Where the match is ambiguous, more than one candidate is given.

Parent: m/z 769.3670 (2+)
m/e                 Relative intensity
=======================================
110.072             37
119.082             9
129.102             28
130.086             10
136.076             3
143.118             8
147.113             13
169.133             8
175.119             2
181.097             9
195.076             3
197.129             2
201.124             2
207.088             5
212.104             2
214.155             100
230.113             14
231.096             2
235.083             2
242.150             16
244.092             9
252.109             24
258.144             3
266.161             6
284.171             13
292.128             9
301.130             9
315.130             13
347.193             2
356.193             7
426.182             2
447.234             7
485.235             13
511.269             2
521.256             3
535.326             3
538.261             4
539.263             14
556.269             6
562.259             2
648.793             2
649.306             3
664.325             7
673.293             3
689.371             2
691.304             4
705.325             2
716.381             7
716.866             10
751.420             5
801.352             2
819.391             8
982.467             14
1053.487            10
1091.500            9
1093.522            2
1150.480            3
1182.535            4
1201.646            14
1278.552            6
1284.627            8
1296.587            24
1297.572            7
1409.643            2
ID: [Carbamidomethyl]-AINEAYKEDYHK
Match confidence: good, 85%
Also possible: anything else - speculative, 15%
Elemental formula: C68H100N18O23 | Explained intensity: 66% | Cleavages seen: 11 of 11 | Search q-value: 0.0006 | Neutral mass: 1536.719 Da | Stretches of unproven order: none
Peak identities:
147.113 → y1
284.171 → y2
447.234 → y3
562.259 → y4
691.304 → y5
819.391 → y6
982.467 → y7
1053.487 → y8
1182.535 → y9
1296.587 → y10
648.793 → y10^2
1409.643 → y11
705.325 → y11^2
242.150 → b2
356.193 → b3
485.235 → b4
556.269 → b5
1091.500 → b9
129.102 → y1-H2O
130.086 → y1-NH3
266.161 → y2-H2O
673.293 → y5-H2O
1278.552 → y10-H2O
538.261 → b5-H2O
214.155 → a2
244.092 → int NE
258.144 → int KE
301.130 → int YH
315.130 → int NEA
110.072 → immonium H
136.076 → immonium Y

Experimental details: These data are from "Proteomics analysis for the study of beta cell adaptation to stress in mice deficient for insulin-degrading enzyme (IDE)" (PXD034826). The sample was taken from Mus musculus. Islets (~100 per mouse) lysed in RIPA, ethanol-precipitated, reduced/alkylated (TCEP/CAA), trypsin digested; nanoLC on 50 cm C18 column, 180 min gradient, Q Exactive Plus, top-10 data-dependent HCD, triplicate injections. Experimental condition: strain: NOD; material: pancreatic islets. Digested with trypsin. Fragment peaks have been charge-reduced to 1+ wherever their charge could be determined.